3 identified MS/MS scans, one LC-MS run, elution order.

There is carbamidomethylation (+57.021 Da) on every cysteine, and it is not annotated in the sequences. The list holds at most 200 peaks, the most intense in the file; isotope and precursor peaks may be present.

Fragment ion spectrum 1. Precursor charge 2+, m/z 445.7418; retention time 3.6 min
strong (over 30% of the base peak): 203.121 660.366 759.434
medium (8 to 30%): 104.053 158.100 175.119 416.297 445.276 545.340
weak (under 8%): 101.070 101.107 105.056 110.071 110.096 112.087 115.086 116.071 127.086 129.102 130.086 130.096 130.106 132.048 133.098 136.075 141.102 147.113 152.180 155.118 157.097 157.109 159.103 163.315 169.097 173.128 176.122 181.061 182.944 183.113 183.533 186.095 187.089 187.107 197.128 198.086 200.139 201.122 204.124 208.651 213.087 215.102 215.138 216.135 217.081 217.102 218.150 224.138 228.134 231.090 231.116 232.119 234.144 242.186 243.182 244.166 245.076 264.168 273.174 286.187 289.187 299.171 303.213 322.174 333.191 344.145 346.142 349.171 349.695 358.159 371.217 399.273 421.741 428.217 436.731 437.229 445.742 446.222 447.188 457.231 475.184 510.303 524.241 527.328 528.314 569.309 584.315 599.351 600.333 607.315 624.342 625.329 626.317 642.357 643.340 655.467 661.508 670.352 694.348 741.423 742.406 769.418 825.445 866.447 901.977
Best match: MVDELKR (very strong, 99%)
Error: -0.1 ppm
Bond coverage: 6 of 6
Order not fixed by the main ion series: none
Explained peaks:
101.107 → imm. K
104.053 → imm. M
105.056 → imm. M+i
112.087 → imm. R-NH3
157.109 → y1-H2O
175.119 → y1
176.122 → y1+i
187.107 → internal-VD-CO
203.121 → a2
204.124 → a2+i
215.102 → internal-VD
217.081 → internal-DE-CO
231.116 → b2
232.119 → b2+i
242.186 → internal-LK
245.076 → internal-DE
264.168 → y4-H2O²⁺
273.174 → y4²⁺
286.187 → y2-NH3
303.213 → y2
322.174 → y5-NH3²⁺
344.145 → internal-VDE
346.142 → b3
358.159 → internal-DEL
371.217 → y6-H2O²⁺
399.273 → y3-NH3
416.297 → y3
437.229 → precursor-NH3²⁺
445.742 → precursor²⁺
447.188 → a4
457.231 → internal-VDEL
475.184 → b4
527.328 → y4-H2O
528.314 → y4-NH3
545.340 → y4
642.357 → y5-H2O
643.340 → y5-NH3
660.366 → y5
741.423 → y6-H2O
742.406 → y6-NH3
759.434 → y6

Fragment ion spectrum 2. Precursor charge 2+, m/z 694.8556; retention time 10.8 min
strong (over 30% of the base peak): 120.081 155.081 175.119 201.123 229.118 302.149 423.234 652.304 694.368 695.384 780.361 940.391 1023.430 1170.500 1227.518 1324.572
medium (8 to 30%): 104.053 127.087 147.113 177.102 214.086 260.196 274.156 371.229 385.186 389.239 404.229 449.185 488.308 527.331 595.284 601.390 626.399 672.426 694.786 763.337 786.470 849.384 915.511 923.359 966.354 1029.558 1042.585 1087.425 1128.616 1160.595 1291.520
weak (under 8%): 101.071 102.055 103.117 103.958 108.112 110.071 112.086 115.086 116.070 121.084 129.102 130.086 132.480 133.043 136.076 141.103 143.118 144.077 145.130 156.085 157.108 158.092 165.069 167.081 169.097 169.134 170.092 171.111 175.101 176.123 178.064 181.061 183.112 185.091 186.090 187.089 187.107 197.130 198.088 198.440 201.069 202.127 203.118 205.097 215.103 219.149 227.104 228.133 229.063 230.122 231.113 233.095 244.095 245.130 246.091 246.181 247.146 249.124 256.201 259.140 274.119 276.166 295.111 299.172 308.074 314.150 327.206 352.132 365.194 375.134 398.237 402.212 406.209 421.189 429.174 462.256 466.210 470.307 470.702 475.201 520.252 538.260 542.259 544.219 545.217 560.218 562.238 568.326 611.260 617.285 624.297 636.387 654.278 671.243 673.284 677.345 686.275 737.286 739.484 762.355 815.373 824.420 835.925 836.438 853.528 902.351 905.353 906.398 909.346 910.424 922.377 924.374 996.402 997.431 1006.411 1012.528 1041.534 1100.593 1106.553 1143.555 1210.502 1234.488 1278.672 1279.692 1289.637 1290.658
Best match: VEMNENALVELK (very strong, 99%)
Error: -3.6 ppm
Bond coverage: 11 of 11
Order not fixed by the main ion series: none
Explained peaks:
102.055 → imm. E
104.053 → imm. M
129.102 → y1-H2O
130.086 → y1-NH3
147.113 → y1
201.123 → a2
202.127 → a2+i
229.118 → b2
230.122 → b2+i
260.196 → y2
299.172 → internal-NAL
371.229 → y3-H2O
375.134 → internal-EMN
389.239 → y3
398.237 → internal-NALV
429.174 → internal-NENA
488.308 → y4
601.390 → y5
672.426 → y6
786.470 → y7
915.511 → y8
1012.528 → y9-NH3
1029.558 → y9
1143.555 → y10-NH3
1160.595 → y10
1289.637 → y11

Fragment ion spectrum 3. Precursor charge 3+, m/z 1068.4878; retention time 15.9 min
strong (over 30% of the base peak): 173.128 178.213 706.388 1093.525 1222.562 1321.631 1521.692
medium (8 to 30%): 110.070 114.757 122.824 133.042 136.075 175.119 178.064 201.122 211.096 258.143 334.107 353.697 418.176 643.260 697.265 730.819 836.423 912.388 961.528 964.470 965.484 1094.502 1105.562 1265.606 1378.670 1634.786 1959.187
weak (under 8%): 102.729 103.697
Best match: SLGCCPTEGELHDLIAEVEEEEPTGYIR (strong, 90%)
Error: -0.6 ppm
Bond coverage: 11 of 27
Order not fixed by the main ion series: S1-L2, C5-L14, A16-E17, P23-I27
Explained peaks:
110.070 → imm. H
133.042 → imm. C(cam)
136.075 → imm. Y
173.128 → a2
175.119 → y1
201.122 → b2
258.143 → b3
353.697 → y6²⁺
418.176 → b4
706.388 → y6
964.470 → y8
1093.525 → y9
1222.562 → y10
1321.631 → y11
1521.692 → y13
1634.786 → y14

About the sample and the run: Conditions of this sample: material: cells. Cleaved with trypsin. Mass spectrometer: Orbitrap Fusion Lumos.